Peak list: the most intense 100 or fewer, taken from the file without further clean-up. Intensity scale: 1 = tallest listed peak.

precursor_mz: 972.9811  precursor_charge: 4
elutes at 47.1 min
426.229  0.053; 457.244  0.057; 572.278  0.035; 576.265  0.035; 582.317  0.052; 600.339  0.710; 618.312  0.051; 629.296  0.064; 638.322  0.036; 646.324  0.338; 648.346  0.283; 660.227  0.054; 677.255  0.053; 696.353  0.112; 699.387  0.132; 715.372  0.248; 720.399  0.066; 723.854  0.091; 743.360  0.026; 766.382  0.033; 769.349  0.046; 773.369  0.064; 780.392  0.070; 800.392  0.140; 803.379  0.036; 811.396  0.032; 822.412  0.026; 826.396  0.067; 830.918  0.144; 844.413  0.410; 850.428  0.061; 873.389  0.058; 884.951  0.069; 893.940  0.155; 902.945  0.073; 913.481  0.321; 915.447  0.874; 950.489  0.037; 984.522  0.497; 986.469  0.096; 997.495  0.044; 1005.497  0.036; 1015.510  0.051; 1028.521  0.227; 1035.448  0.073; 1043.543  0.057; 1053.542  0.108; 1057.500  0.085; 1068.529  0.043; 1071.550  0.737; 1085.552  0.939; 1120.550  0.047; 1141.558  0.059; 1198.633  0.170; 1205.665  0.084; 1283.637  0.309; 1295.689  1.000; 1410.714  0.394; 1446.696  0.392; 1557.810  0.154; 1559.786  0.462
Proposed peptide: KGEW(+31.99)LPGLASPDYLTGSLAGDNGFDPLGLAEDPENLK
Estimated confidence: 85%
Alternative assignments: something else - 15%
Modifications: dioxidation on W4; Molecular formula: C173H262N42O60; Calculated mass: 3887.8741 Da; Precursor error: +5.4 ppm; Backbone bonds with an ion: 21 of 36; Taxon: Arabidopsis thaliana; Neutral mass: 3887.895 Da
What each peak is: [(600.34, "y5+"), (715.37, "y6+"), (844.41, "y7+"), (915.45, "y8+"), (1028.52, "y9+"), (1085.55, "y10+"), (1198.63, "y11+"), (1295.69, "y12+"), (648.35, "y12++"), (1410.71, "y13+"), (1557.81, "y14+"), (986.47, "y19++"), (646.32, "b5+"), (800.39, "b7+"), (913.48, "b8+"), (457.24, "b8++"), (984.52, "b9+"), (1071.55, "b10+"), (1283.64, "b12+"), (1446.70, "b13+"), (723.85, "b13++"), (1559.79, "b14+"), (780.39, "b14++"), (830.92, "b15++"), (902.95, "b17++"), (582.32, "y5-H2O+"), (826.40, "y7-H2O+"), (1068.53, "y10-NH3+"), (629.30, "b5-NH3+"), (1053.54, "b10-H2O+"), (822.41, "b15-NH3++"), (850.43, "b16-H2O++"), (893.94, "b17-H2O++"), (950.49, "b18-H2O++")]

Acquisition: Material from Arabidopsis thaliana was analysed. Recorded for this sample: strain: Col-0; time: 2.5 weeks growth; medium: soil, 16 hour photoperiod. Peptides were generated by digestion with trypsin. Data were collected on Q Exactive.